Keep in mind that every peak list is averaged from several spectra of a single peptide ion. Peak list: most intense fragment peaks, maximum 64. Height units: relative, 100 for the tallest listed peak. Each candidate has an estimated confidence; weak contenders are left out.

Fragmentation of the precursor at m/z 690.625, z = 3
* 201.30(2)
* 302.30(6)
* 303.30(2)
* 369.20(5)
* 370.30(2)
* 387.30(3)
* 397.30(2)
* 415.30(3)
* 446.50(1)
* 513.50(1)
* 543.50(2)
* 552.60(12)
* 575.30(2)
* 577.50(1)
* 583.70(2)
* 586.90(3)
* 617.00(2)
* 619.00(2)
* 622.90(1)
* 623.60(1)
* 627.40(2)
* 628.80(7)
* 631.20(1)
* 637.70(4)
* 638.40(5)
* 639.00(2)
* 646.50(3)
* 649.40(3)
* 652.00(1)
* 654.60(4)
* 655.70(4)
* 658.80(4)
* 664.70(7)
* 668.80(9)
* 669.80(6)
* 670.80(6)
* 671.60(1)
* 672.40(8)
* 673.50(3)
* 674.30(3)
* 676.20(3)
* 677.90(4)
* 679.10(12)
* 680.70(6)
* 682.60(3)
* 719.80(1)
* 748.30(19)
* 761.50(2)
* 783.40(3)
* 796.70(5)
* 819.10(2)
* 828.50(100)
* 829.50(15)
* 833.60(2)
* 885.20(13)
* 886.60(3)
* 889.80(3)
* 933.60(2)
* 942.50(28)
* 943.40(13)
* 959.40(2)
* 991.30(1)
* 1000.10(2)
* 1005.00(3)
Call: ADDIC[Carbamidomethyl]C[Carbamidomethyl]YM[Oxidation]YTSGSTGKPK (very strong)
Mods: carbamidomethylation on C5, carbamidomethylation on C6 and oxidation on M8 | Chemical formula: C85H132N22O32S3 | Share of listed intensity explained: 49% | Residues the ladder does not order: M8-T10, S11-K18
Annotated peaks:
* 201.30(2) [?]
* 302.30(6) [?]
* 303.30(2) [?]
* 369.20(5) [?]
* 370.30(2) [?]
* 387.30(3) [?]
* 397.30(2) [?]
* 415.30(3) [b4]
* 446.50(1) [?]
* 513.50(1) [?]
* 543.50(2) [?]
* 552.60(12) [y14+++]
* 575.30(2) [b5]
* 577.50(1) [?]
* 583.70(2) [?]
* 586.90(3) [y11++]
* 617.00(2) [?]
* 619.00(2) [?]
* 622.90(1) [?]
* 623.60(1) [?]
* 627.40(2) [?]
* 628.80(7) [?]
* 631.20(1) [?]
* 637.70(4) [?]
* 638.40(5) [?]
* 639.00(2) [?]
* 646.50(3) [?]
* 649.40(3) [?]
* 652.00(1) [?]
* 654.60(4) [?]
* 655.70(4) [?]
* 658.80(4) [?]
* 664.70(7) [?]
* 668.80(9) [y12++]
* 669.80(6) [?]
* 670.80(6) [?]
* 671.60(1) [?]
* 672.40(8) [?]
* 673.50(3) [?]
* 674.30(3) [?]
* 676.20(3) [?]
* 677.90(4) [?]
* 679.10(12) [?]
* 680.70(6) [?]
* 682.60(3) [?]
* 719.80(1) [?]
* 748.30(19) [y13++]
* 761.50(2) [y8]
* 783.40(3) [?]
* 796.70(5) [?]
* 819.10(2) [?]
* 828.50(100) [y14++]
* 829.50(15) [?]
* 833.60(2) [?]
* 885.20(13) [y15++]
* 886.60(3) [?]
* 889.80(3) [?]
* 933.60(2) [?]
* 942.50(28) [y16++]
* 943.40(13) [?]
* 959.40(2) [?]
* 991.30(1) [?]
* 1000.10(2) [y17++]
* 1005.00(3) [?]

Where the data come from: This one is from Schizosaccharomyces pombe. Frag. method: CID. Fragments were measured at unit resolution, so match them within 0.5 m/z.